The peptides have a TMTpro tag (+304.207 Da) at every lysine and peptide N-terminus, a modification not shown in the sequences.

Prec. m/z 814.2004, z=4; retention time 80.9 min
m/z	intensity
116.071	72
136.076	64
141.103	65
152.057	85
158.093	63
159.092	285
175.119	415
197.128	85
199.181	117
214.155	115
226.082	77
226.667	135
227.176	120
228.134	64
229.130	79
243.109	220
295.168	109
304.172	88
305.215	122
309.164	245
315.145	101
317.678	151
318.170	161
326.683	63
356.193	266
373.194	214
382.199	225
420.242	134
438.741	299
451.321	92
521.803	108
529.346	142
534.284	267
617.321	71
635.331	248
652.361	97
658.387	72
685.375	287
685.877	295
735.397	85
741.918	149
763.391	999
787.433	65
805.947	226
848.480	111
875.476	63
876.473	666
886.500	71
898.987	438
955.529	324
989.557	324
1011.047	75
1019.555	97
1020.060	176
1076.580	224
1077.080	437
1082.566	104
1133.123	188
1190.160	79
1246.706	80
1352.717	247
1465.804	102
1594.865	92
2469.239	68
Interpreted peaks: 175.12 y1 +R; 529.35 y5; 658.39 y6 +E; 787.43 y7 +E; 886.50 y8 +V; 521.80 y9++ +R; 685.38 y12++ +PTE; 741.92 y13++ +L; 805.95 y14++ +Q; 898.99 y15++ +W; 955.53 y16++ +L; 1019.56 y17++ +Q; 1076.58 y18++ +N; 1133.12 y19++ +I; 420.24 b1 +D; 534.28 b2 +N; 635.33 b3 +T; 763.39 b4 +Q; 876.47 b5 +L; 989.56 b6 +L; 158.09 y1-NH3; 229.13 y2-NH3; 1352.72 y12-NH3; 1465.80 y13-NH3; 1011.05 y17-NH3++; 617.32 b3-H2O; 735.40 a4; 848.48 a5; 199.18 int LL-CO; 227.18 int LL; 228.13 int IN; 243.11 int NQ; 315.15 int WQ; 356.19 int INQ; 159.09 W immonium; 305.22 intact tag; 685.88 y12++ iso1; 1020.06 y17++ iso1; 1077.08 y18++ iso1
Proposed peptide: DNTQLLINQLWQLPTERVEEAIVAR
Confidence: confident
PTMs: only the fixed ones; Calculated mass: 3252.7791 Da; Precursor mass error: -2.0 ppm; Share of listed intensity explained: 74%; From protein: Ribosome biogenesis regulatory protein homolog (RRS1, Q15050); Position in protein: 67-91; Organism: Homo sapiens; Precursor neutral mass: 3252.772 Da; Residues whose order the peaks leave open: P14-E16, A21-A24

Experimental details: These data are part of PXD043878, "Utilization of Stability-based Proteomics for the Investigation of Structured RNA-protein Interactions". The origin of the sample is Homo sapiens. Recorded for this sample: strain: LNCaP; material: nuclear lysate. Peptides were produced with trypsin as the protease. MS/MS on Orbitrap Exploris 480, fragmentation by HCD.